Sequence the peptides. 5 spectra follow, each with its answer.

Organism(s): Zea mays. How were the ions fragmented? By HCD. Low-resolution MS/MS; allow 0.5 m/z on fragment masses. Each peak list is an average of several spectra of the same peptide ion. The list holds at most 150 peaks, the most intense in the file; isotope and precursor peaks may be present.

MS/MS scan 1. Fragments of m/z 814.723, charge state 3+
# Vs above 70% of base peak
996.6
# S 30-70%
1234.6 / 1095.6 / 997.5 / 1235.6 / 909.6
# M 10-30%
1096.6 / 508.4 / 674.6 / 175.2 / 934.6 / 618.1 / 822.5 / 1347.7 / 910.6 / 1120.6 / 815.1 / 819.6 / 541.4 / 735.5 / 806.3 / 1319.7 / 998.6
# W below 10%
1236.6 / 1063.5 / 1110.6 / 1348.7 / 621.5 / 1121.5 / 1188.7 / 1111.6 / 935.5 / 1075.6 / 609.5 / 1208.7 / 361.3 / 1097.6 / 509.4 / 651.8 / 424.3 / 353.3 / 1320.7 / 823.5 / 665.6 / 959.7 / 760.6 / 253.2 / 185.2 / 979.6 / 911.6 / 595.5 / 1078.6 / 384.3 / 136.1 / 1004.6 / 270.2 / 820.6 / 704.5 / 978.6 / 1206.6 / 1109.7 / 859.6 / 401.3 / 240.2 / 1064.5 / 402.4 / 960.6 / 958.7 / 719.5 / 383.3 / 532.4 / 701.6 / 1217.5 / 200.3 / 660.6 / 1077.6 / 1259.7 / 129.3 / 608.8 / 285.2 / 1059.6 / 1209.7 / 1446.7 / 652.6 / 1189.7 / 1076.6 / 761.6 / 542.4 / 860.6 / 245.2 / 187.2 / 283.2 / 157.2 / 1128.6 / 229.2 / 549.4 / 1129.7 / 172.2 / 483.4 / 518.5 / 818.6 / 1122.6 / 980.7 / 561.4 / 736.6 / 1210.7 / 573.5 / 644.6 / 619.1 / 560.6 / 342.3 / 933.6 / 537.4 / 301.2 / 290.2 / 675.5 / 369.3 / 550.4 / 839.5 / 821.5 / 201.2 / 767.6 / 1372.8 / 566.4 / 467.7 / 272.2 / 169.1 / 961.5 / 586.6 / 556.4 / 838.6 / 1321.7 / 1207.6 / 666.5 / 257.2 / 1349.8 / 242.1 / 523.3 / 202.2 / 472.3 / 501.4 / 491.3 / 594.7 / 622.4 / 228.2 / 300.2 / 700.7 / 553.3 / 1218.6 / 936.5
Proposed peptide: LRVGDYDDEGNIVSSSNIFADR
Certainty: very strong
Molecular formula: C103H160N30O39
Peak annotations:
y1 175.2
b2 270.2
y2 290.2
y3 361.3
b3 369.3
y4 508.4
y4 13C 509.4
b5 541.4
b5 13C 542.4
b11²⁺ 618.1
y5 621.5
y5 13C 622.4
b12²⁺ 674.6
b6 704.5
y6 735.5
y6 13C 736.6
b7 819.6
b7 13C 820.6
y7 822.5
y7 13C 823.5
y8 909.6
y8 13C 910.6
b8 934.6
b8 13C 935.5
y9-H2O 978.6
y9 996.6
y9 13C 997.5
b9 1063.5
b9 13C 1064.5
y10 1095.6
y10 13C 1096.6
b10 1120.6
b10 13C 1121.5
y11 1208.7
y11 13C 1209.7
b11 1234.6
b11 13C 1235.6
a12 1319.7
b12 1347.7
b12 13C 1348.7
b13 1446.7

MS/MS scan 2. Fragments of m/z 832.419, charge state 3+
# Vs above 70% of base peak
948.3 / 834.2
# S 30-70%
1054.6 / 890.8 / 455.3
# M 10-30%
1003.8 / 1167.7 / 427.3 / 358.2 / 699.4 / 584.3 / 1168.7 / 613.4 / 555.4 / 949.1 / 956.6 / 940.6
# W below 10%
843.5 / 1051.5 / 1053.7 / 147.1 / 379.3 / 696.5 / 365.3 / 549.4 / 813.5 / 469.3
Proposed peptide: QTELEDIYAGAHIVIDTAAAHEK
Certainty: strong
Molecular formula: C109H171N29O38
Peak annotations:
y1 147.1
b4-NH3 455.3
y9-H2O²⁺ 469.3
y5 555.4
y11²⁺ or b5-NH3 584.3
b6-NH3 699.4
y17²⁺ 890.8
y18²⁺ 948.3
y19-H2O²⁺ 1003.8
y10 1054.6
y11 1167.7
y11 13C 1168.7

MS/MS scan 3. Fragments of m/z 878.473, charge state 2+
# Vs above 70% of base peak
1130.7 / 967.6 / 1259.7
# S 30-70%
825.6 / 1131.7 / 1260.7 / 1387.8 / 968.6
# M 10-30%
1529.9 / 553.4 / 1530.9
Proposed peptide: LLAAQEYAASQGLPAPR
Certainty: strong
Molecular formula: C78H126N22O24
Protein: 1-acyl-sn-glycerol-3-phosphate acyltransferase PLS1 (PLS1, Q41745)
Location: 181-197
Peak annotations:
y5 553.4
y8 825.6
y10 967.6
y10 13C 968.6
y11 1130.7
y11 13C 1131.7
y12 1259.7
y12 13C 1260.7
y13 1387.8
y15 1529.9
y15 13C 1530.9

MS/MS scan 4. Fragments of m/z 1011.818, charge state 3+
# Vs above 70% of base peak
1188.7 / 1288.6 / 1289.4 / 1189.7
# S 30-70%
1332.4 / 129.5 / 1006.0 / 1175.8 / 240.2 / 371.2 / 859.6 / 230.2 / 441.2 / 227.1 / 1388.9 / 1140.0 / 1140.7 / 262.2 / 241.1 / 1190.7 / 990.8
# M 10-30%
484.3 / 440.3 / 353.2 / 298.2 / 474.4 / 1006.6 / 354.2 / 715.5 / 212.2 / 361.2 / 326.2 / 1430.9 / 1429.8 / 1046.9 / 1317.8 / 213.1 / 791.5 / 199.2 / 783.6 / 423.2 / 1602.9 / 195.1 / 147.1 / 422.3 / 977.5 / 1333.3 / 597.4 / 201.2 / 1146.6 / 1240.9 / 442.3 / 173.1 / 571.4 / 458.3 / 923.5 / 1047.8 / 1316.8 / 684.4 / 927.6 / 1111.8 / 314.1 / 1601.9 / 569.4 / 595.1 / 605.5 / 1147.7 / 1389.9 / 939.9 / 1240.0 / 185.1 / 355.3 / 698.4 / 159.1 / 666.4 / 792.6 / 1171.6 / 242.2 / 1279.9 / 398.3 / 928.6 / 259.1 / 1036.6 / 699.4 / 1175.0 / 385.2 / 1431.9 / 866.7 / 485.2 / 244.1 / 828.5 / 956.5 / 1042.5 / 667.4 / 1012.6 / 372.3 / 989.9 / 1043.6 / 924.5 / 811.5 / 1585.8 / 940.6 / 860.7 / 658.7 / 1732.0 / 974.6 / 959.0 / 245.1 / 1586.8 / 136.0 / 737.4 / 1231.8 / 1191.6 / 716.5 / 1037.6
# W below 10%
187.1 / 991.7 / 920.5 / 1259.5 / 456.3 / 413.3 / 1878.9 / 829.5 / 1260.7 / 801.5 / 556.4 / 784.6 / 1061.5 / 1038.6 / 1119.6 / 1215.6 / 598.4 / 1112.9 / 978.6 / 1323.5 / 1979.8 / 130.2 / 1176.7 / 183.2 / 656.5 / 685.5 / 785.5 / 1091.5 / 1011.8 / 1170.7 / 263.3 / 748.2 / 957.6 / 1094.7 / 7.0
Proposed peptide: QEISPEAGEITFEGDLKPN(+0.98)GEWMLVDK
Certainty: very strong
Molecular formula: C134H205N31O47S
Peak annotations:
y1 147.1
imm W 159.1
a2 230.2
b2-H2O 240.2
y2-H2O 244.1
y2 262.2
b3-H2O 353.2
y3 361.2
b3 371.2
b3 13C 372.3
b4-H2O 440.3
b4-NH3 441.2
b4-NH3 13C 442.3
b4 458.3
y4 474.4
y5 605.5
b6-H2O 666.4
b6 684.4
b6 13C 685.5
b7-H2O 737.4
y6 791.5
y6 13C 792.6
y15²⁺ 866.7
y7 920.5
y16²⁺ 939.9
y8 977.5
y8 13C 978.6
y17²⁺ 990.8
parent-H2O³⁺ 1006.0
b10-H2O 1036.6
b10-H2O 13C 1037.6
y18²⁺ 1046.9
y19²⁺ 1111.8
y20²⁺ 1140.0
y21²⁺ 1175.8
y23²⁺ 1288.6
y11 1317.8
y24²⁺ 1332.4
y25²⁺ 1388.9
y12 1430.9
y12 13C 1431.9
y14 1602.9
y15 1732.0
y16 1878.9
y17 1979.8

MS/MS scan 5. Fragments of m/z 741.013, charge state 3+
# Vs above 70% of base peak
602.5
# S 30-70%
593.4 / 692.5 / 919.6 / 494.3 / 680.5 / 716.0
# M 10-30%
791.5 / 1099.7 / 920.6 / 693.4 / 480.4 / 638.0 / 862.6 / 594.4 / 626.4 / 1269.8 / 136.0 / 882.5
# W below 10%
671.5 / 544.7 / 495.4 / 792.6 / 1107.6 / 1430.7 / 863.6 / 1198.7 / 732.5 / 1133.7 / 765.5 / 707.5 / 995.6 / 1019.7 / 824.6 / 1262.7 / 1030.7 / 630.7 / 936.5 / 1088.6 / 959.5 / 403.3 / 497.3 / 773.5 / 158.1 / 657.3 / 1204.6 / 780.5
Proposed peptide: PGLYM(+15.99)EHDEDVGAVVVGFDR
Certainty: very strong
Molecular formula: C97H145N25O33S
Peak annotations:
imm Y 136.0
a4 403.3
b8²⁺ 480.4
y4 494.3
y4 13C 495.4
b9²⁺ 544.7
y5 593.4
y5 13C 594.4
b10²⁺ 602.5
b12-H2O²⁺ 671.5
b12²⁺ 680.5
y6 692.5
y6 13C 693.4
b6 707.5
b13²⁺ 716.0
b14²⁺ 765.5
y7-H2O 773.5
y7 791.5
y7 13C 792.6
y8 862.6
y8 13C 863.6
y9 919.6
y9 13C 920.6
b8 959.5
b9 1088.6
y11 1133.7
y12 1262.7
b13 1430.7